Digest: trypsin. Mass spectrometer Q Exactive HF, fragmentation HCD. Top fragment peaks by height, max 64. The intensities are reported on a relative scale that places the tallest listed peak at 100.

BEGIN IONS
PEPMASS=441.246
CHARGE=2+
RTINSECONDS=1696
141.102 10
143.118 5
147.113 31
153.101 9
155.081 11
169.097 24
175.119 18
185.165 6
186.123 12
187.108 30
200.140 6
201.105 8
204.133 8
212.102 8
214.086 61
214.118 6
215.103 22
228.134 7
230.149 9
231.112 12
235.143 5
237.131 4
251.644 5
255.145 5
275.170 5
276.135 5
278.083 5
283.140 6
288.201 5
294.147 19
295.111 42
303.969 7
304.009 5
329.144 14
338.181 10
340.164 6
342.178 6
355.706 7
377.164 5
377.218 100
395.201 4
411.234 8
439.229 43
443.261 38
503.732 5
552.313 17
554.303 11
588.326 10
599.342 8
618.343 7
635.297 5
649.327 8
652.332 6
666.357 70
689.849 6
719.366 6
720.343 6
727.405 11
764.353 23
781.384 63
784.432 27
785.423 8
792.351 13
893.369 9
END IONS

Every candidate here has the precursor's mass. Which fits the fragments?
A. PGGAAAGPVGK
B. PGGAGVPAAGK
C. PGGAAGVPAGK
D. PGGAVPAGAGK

(B)

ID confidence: 0.99
Peak identities: 147.113: y1; 155.081: b2; 186.123: y2-18; 187.108: y2-17; 204.133: y2; 212.102: b3; 228.134: int AGV; 255.145: a4; 275.170: y3; 283.140: b4; 340.164: b5; 411.234: a6; 439.229: b6; 443.261: y5; 599.342: y7; 727.405: y9; 784.432: y10